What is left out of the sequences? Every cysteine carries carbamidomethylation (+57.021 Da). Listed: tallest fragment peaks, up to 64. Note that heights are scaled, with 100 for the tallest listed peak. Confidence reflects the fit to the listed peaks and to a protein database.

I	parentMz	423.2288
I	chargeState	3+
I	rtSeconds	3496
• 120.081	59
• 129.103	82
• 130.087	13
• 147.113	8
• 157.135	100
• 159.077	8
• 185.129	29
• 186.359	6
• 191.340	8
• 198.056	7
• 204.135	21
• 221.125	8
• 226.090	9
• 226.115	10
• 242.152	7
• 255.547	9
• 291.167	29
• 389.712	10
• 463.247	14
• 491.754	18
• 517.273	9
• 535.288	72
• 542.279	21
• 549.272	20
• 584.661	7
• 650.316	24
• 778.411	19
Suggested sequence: AITGFKDPFSGK
Certainty: 0.99
Elemental formula: C59H90N14O17
Cleavages seen: 9 of 11
Neutral mass: 1266.665 Da
Residues the ladder does not order: A1-I2, P8-F9
Ion assignments: 120.081: imm F | 129.103: y1-H2O | 130.087: y1-NH3 | 147.113: y1 | 157.135: a2 | 159.077: int(TG) | 185.129: b2 | 204.135: y2 | 291.167: y3 | 389.712: y7++ | 463.247: y8++ | 491.754: y9++ | 535.288: y5 | 542.279: y10++ | 650.316: y6 | 778.411: y7

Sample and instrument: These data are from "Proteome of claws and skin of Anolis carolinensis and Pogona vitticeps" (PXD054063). The study covers Anolis carolinensis and Pogona vitticeps. The sample: material: back skin. Digest: trypsin. The fragmentation method was HCD, and the measurements were made on Orbitrap Exploris 480.